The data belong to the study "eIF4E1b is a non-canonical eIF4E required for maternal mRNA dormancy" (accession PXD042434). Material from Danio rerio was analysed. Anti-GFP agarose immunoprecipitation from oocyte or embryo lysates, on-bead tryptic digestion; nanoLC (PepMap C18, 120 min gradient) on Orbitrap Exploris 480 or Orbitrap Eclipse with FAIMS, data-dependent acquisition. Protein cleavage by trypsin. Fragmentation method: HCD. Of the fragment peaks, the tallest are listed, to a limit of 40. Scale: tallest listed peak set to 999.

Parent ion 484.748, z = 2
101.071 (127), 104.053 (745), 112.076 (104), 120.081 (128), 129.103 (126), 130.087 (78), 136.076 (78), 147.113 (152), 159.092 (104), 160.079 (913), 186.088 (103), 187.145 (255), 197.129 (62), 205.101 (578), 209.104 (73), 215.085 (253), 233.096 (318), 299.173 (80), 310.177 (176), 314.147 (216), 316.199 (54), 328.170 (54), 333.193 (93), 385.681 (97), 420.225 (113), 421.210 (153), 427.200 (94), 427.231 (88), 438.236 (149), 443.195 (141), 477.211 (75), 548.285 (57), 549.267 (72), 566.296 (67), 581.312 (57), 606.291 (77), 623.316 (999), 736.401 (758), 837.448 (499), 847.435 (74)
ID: MTIGQQYK (confidence 0.99)
Elemental formula: C42H69N11O13S
Bonds covered: 7 of 7
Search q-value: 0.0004
Protein match: Eukaryotic translation initiation factor 4E family member 1c isoform X1 (eif4e1c, A0AC58H109)
Residues: 224-231
Protein's organism: Danio rerio
Fragment ions: 101.071 [immonium Q], 104.053 [immonium M], 129.103 [y1-H2O], 130.087 [y1-NH3], 136.076 [immonium Y], 147.113 [y1], 186.088 [internal GQ], 205.101 [a2], 215.085 [b2-H2O], 233.096 [b2], 299.173 [internal IGQ], 310.177 [y2], 314.147 [internal GQQ], 328.170 [b3-H2O], 420.225 [y3-H2O], 421.210 [y3-NH3], 427.231 [internal IGQQ], 438.236 [y3], 477.211 [internal GQQY], 548.285 [y4-H2O], 549.267 [y4-NH3], 566.296 [y4], 606.291 [y5-NH3], 623.316 [y5], 736.401 [y6], 837.448 [y7]